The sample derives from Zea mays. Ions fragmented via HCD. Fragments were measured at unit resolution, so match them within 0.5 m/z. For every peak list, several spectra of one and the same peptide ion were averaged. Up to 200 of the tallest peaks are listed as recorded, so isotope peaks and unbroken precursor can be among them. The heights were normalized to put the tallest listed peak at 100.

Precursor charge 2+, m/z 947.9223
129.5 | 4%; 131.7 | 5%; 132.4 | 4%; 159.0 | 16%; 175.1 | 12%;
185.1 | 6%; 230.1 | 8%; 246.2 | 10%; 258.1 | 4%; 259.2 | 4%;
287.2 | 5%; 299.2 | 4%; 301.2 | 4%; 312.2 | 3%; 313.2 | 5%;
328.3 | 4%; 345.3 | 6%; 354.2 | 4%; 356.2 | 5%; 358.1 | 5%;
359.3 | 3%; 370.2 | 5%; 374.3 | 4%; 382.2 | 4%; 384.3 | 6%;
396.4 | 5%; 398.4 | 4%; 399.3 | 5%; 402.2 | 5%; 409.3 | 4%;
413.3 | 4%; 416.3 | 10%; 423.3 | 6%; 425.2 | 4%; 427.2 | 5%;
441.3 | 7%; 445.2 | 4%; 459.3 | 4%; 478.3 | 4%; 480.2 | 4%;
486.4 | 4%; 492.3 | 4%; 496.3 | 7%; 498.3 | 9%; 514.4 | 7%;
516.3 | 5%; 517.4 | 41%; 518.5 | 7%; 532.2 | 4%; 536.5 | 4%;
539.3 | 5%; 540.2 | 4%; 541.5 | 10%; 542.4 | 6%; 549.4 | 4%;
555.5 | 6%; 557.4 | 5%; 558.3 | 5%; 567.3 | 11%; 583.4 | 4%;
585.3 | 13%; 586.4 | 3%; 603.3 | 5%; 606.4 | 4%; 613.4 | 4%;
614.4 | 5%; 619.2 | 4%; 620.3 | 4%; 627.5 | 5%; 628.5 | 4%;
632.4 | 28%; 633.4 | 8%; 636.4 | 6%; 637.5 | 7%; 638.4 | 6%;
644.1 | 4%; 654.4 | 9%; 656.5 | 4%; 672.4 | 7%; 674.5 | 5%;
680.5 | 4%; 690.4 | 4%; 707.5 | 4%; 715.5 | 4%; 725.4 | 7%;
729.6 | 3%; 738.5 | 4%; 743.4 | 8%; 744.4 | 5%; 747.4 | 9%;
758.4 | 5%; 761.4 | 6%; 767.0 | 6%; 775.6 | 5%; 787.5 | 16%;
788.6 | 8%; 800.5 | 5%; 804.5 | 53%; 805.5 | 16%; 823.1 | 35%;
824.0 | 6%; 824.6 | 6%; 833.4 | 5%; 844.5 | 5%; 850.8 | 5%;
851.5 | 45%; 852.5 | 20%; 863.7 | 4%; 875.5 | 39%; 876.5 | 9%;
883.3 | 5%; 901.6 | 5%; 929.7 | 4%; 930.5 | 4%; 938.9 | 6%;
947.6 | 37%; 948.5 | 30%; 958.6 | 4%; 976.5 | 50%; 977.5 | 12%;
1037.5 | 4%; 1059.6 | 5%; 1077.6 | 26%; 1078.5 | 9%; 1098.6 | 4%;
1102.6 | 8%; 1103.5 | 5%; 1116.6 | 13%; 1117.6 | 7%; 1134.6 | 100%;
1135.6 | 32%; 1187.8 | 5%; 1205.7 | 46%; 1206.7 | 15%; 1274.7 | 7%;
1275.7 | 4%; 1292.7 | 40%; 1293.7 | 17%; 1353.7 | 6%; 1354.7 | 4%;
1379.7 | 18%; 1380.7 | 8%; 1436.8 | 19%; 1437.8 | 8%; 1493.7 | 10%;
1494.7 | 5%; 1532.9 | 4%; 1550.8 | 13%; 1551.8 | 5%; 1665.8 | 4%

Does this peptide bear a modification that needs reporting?
No modification to report.

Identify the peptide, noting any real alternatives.
SAADGGGSSAGTTAGDDTGLAR, probability 99%

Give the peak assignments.
mz,ion
1134.6,y12+
804.5,y8+
976.5,y10+
1205.7,y13+
517.4,y5+
1292.7,y14+
875.5,y9+
1135.6,y12+ iso1
632.4,y6+
1077.6,y11+
1436.8,y16+
1379.7,y15+
1293.7,y14+ iso1
787.5,y8-NH3+
805.5,y8+ iso1
159.0,b2+
1206.7,y13+ iso1
1116.6,y12-H2O+
585.3,b8-H2O+
1550.8,y18+
175.1,y1+
977.5,y10+ iso1
1493.7,y17+
416.3,y4+
246.2,y2+
498.3,b7-H2O+
747.4,y7+
876.5,y9+ iso1
1078.5,y11+ iso1
230.1,b3+
1380.7,y15+ iso1
788.6,y8-NH3+ iso1
633.4,y6+ iso1
1437.8,y16+ iso1
743.4,b10-H2O+
518.5,y5+ iso1
672.4,b9-H2O+
441.3,b6-H2O+
1274.7,y14-H2O+
384.3,b5-H2O+
761.4,b10+
345.3,b4+
1551.8,y18+ iso1
1494.7,y17+ iso1
399.3,y4-NH3+
516.3,b7+
402.2,b5+
603.3,b8+
614.4,y6-H2O+
800.5,b11-H2O+
744.4,b10-H2O+ iso1
1059.6,y11-H2O+
1665.8,y19+
690.4,b9+
398.4,y4-H2O+
958.6,y10-H2O+
459.3,b6+
374.3,a5+
1532.9,y18-H2O+
359.3,y3+
586.4,b8-H2O+ iso1

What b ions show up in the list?
b2, b3, b4, b5, b6, b7, b8, b9 and b10.